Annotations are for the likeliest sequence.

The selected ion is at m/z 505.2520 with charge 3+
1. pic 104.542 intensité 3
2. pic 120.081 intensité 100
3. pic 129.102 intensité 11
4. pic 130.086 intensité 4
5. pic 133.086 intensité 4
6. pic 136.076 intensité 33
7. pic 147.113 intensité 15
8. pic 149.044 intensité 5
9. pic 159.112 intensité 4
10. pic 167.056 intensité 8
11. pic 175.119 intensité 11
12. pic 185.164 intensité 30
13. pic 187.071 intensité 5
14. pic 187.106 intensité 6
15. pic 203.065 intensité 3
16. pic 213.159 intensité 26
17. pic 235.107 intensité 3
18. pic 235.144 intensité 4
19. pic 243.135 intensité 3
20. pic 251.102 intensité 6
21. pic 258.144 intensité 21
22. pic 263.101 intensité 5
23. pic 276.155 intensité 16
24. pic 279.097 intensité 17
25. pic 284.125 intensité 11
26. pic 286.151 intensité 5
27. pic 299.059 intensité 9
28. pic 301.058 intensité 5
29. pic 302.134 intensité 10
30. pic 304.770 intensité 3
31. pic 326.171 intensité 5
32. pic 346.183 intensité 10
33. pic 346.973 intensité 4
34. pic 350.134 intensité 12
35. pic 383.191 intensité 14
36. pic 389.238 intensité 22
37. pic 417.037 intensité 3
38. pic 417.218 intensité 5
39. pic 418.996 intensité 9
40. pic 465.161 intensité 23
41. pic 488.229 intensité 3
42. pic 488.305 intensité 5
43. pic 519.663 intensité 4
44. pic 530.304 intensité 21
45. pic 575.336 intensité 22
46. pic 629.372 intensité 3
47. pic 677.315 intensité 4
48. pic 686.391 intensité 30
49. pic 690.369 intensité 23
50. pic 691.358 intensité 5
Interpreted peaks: 147.113 -> y1 +K | 276.155 -> y2 +E | 389.238 -> y3 +L | 488.305 -> y4 +V | 575.336 -> y5 +S | 690.369 -> y6 +D | 213.159 -> b2 +IV | 677.315 -> b6 | 129.102 -> y1-H2O | 130.086 -> y1-NH3 | 258.144 -> y2-H2O | 185.164 -> a2 | 159.112 -> int. SV-CO | 187.071 -> int. DA | 187.106 -> int. SV | 203.065 -> int. DS | 235.107 -> int. DF-CO | 243.135 -> int. LE | 251.102 -> int. YD-CO | 263.101 -> int. DF | 279.097 -> int. YD | 284.125 -> int. DSV-H2O | 302.134 -> int. DSV | 350.134 -> int. YDA | 465.161 -> int. YDAD | 120.081 -> Imm-F | 136.076 -> Imm-Y
Best match: IVYDADFDSVLEK [very high]
Chemical formula: C69H104N14O24 | Precursor mass error: -0.4 ppm | Bonds covered: 8 of 12 | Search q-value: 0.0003 | Source protein: Clustered mitochondria protein 1 (CLU1, Q03690) | Residues: 534-546 | Organism: Saccharomyces cerevisiae | Stretches of unproven order: I1-V2, Y3-D6

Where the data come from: Sample organism: Saccharomyces cerevisiae. Conditions of this sample: strain: BY4741; material: cells; genotype: MAK3-protein A tagged; treatment: bait Mak3p (NatC); extract: IgG affinity purification of translating ribosomes (sel-TRAP). Digest: trypsin. Setup: Q Exactive, HCD.